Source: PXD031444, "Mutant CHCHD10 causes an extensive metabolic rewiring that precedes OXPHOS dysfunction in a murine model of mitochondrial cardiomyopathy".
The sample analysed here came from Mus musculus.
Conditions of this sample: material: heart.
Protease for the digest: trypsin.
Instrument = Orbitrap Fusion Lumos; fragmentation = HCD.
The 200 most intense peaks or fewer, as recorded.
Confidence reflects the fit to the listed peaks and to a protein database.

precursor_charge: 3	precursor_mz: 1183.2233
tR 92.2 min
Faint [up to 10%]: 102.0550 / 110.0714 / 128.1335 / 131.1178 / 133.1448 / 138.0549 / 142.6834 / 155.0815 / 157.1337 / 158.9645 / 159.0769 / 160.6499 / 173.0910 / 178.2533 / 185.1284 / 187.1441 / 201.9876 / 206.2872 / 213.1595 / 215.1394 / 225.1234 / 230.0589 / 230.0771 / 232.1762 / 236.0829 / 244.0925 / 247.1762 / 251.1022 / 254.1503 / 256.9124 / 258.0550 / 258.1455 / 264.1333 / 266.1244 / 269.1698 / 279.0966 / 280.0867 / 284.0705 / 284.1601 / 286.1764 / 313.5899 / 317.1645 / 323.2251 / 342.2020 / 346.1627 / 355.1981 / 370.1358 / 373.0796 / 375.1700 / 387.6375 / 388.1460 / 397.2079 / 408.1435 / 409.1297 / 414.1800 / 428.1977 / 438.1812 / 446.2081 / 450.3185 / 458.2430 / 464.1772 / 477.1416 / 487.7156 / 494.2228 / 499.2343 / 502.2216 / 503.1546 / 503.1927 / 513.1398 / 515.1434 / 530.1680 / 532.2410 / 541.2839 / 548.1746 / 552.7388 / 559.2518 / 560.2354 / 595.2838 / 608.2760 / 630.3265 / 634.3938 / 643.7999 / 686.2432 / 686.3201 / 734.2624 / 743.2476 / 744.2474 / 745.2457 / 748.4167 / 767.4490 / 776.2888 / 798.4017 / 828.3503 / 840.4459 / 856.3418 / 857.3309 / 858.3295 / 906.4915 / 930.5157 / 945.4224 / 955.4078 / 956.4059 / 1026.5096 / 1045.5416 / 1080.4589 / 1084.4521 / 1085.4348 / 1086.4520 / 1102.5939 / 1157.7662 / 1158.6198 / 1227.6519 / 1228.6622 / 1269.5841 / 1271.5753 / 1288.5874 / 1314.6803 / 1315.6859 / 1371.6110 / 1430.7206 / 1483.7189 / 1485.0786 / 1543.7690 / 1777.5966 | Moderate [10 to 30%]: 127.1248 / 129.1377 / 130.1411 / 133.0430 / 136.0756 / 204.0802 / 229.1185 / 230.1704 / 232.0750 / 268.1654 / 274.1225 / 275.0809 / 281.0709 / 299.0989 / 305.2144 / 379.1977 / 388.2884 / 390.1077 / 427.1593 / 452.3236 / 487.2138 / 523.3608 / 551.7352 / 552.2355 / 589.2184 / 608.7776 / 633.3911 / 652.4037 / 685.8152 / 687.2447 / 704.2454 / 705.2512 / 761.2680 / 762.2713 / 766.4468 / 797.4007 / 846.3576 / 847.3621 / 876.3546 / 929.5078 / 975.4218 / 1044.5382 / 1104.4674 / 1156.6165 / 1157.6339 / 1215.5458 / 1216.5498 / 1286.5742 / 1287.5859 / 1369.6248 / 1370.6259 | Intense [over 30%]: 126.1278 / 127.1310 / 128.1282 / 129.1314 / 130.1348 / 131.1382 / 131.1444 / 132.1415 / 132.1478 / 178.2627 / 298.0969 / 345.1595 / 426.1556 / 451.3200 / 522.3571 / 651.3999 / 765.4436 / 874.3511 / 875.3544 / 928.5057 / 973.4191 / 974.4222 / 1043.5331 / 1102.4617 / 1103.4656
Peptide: C[Carbamidomethyl]HQYDGLVELATIC[Carbamidomethyl]ALC[Carbamidomethyl]NDSALDYNEAK[TMTpro]
P(correct): 0.99
Modified residues: carbamidomethylation on C1, carbamidomethylation on C14, carbamidomethylation on C17 and a TMTpro tag on K28
Mass error: +2.6 ppm
Bonds covered: 20 of 27
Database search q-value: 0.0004
Source protein: Sarcoplasmic/endoplasmic reticulum calcium ATPase 2 (Atp2a2, O55143)
Order not fixed by the main ion series: C1-H2, T12-C17, N18-D19
Marked peaks: 451.3200 y(1), 522.3571 y(2), 651.3999 y(3), 765.4436 y(4), 928.5057 y(5), 1043.5331 y(6), 1156.6165 y(7), 1227.6519 y(8), 1314.6803 y(9), 1543.7690 y(11), 298.0969 b(2), 426.1556 b(3), 589.2184 b(4), 704.2454 b(5), 761.2680 b(6), 874.3511 b(7), 973.4191 b(8), 487.2138 b(8)(2+), 1102.4617 b(9), 551.7352 b(9)(2+), 1215.5458 b(10), 608.2760 b(10)(2+), 1286.5742 b(11), 643.7999 b(11)(2+), 633.3911 y(3)-H2O, 748.4167 y(4)-NH3, 1026.5096 y(6)-NH3, 280.0867 b(2)-H2O, 408.1435 b(3)-H2O, 409.1297 b(3)-NH3, 744.2474 b(6)-NH3, 856.3418 b(7)-H2O, 857.3309 b(7)-NH3, 955.4078 b(8)-H2O, 1084.4521 b(9)-H2O, 1085.4348 b(9)-NH3, 1369.6248 b(12)-H2O, 846.3576 a(7), 945.4224 a(8), 155.0815 internal AT-H2O, 157.1337 internal LA-CO, 159.0769 internal SA, 173.0910 internal AT, 185.1284 internal LA, 187.1441 internal TI-CO, 204.0802 internal C[Carbamidomethyl]A-CO, 213.1595 internal LV, 215.1394 internal TI, 229.1185 internal VE, 230.0771 internal ND, 232.0750 internal C[Carbamidomethyl]A, 244.0925 internal NE, 251.1022 internal YD-CO, 266.1244 internal HQ, 268.1654 internal LAT-H2O, 274.1225 internal IC[Carbamidomethyl], 275.0809 internal C[Carbamidomethyl]N, 279.0966 internal YD, 286.1764 internal LAT, 342.2020 internal LVE, 345.1595 internal IC[Carbamidomethyl]A, 375.1700 internal TIC[Carbamidomethyl], 388.1460 internal NDSA, 390.1077 internal C[Carbamidomethyl]ND, 446.2081 internal ATIC[Carbamidomethyl], 458.2430 internal IC[Carbamidomethyl]AL, 464.1772 internal QYDG, 477.1416 internal C[Carbamidomethyl]NDS, 503.1927 internal LC[Carbamidomethyl]ND, 102.0550 immonium E, 110.0714 immonium H, 133.0430 immonium C(cam), 136.0756 immonium Y, 305.2144 tag ion, 126.1278 reporter, 127.1248 reporter, 127.1310 reporter, 128.1282 reporter, 128.1335 reporter, 129.1314 reporter, 129.1377 reporter, 130.1348 reporter, 130.1411 reporter, 131.1382 reporter, 131.1444 reporter, 132.1415 reporter, 132.1478 reporter, 133.1448 reporter, 269.1698 internal LAT-H2O M+1, 299.0989 b(2) M+1, 346.1627 internal IC[Carbamidomethyl]A M+1, 427.1593 b(3) M+1, 452.3236 y(1) M+1, 487.7156 b(8)(2+) M+1, 523.3608 y(2) M+1, 552.2355 b(9)(2+) M+1, 552.7388 b(9)(2+) M+2, 634.3938 y(3)-H2O M+1, 652.4037 y(3) M+1, 705.2512 b(5) M+1, 745.2457 b(6)-NH3 M+1, 762.2713 b(6) M+1, 766.4468 y(4) M+1, 767.4490 y(4) M+2, 847.3621 a(7) M+1, 858.3295 b(7)-NH3 M+1, 875.3544 b(7) M+1, 876.3546 b(7) M+2, 929.5078 y(5) M+1, 930.5157 y(5) M+2, 974.4222 b(8) M+1, 975.4218 b(8) M+2, 1044.5382 y(6) M+1, 1045.5416 y(6) M+2, 1103.4656 b(9) M+1, 1104.4674 b(9) M+2, 1216.5498 b(10) M+1, 1228.6622 y(8) M+1, 1287.5859 b(11) M+1, 1288.5874 b(11) M+2, 1315.6859 y(9) M+1, 1370.6259 b(12)-H2O M+1